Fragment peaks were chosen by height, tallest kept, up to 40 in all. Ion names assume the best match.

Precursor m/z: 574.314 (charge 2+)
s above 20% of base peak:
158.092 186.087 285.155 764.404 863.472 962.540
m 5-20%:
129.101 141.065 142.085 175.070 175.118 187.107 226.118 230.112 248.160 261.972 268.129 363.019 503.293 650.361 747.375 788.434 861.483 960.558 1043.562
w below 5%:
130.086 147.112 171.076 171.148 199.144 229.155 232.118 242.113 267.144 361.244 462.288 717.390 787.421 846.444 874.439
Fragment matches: 175.12 is y1, 503.29 is y4, 650.36 is y5, 764.40 is y6, 863.47 is y7, 962.54 is y8, 186.09 is b2, 285.16 is b3, 747.38 is y6-NH3, 846.44 is y7-NH3, 267.14 is b3-H2O, 268.13 is b3-NH3, 158.09 is a2, 171.15 is int(VV-CO), 199.14 is int(VV)
Best match: NAVVNFSLQR (very high)
Modifications: none
Calculated monoisotopic mass: 1146.6146 Da
Matched intensity: 71%
Cleavages seen: 6 of 9
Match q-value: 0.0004
From protein: Ribosome biogenesis protein TSR1 (TSR1, Q07381)
Location: 591-600
Order not shown by the fragments: N1-A2, S7-Q9

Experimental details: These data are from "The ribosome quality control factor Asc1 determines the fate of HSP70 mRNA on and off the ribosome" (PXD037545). Sample origin: Saccharomyces cerevisiae. Experimental condition: strain: BY4741; material: cell lysate; genotype: Asc1-3xFLAG tagged; treatment: heat shock 42°C; time: 1 h; medium: YPD; extract: anti-FLAG immunoprecipitation. Proteolysis was carried out with trypsin. Instrument of acquisition: Orbitrap Fusion.